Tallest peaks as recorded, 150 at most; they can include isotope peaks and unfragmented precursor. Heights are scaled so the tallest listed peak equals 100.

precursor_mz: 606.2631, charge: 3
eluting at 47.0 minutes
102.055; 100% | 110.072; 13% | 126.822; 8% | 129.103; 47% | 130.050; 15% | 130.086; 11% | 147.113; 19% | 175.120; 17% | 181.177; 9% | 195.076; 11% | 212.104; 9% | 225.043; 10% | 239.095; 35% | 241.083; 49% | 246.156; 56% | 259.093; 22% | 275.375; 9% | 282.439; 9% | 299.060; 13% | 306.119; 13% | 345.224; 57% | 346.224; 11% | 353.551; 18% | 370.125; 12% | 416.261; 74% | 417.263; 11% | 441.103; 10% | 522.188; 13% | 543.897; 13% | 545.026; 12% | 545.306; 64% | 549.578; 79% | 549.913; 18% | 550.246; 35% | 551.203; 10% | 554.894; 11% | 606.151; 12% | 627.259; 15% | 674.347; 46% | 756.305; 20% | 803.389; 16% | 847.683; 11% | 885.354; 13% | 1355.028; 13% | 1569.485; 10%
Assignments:
- 175.120: y1
- 246.156: y2
- 345.224: y3
- 416.261: y4
- 545.306: y5
- 674.347: y6
- 803.389: y7
- 241.083: b2
- 370.125: b3
- 627.259: b5
- 756.305: b6
- 885.354: b7
- 259.093: int EE
- 102.055: Imm-E
- 346.224: y3 isotope
- 417.263: y4 isotope
Top candidate: (-17.03)-QEEKEEEEEEEAVAR, 99%
Calculated mass: 1815.7646 Da
Error: +1.6 ppm
Intensity explained: 54%
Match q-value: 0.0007
Source protein: Chromogranin-A (Chga, P26339)
Protein positions: 235-249
Order taken from the database: Q1-E2, K4-E5

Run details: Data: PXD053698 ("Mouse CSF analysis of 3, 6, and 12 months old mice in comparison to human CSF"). Organisms in this study: Homo sapiens and Mus musculus. Sample details: material: cerebrospinal fluid. Digestion protease: trypsin. MS2 spectra: HCD, acquired on Q Exactive.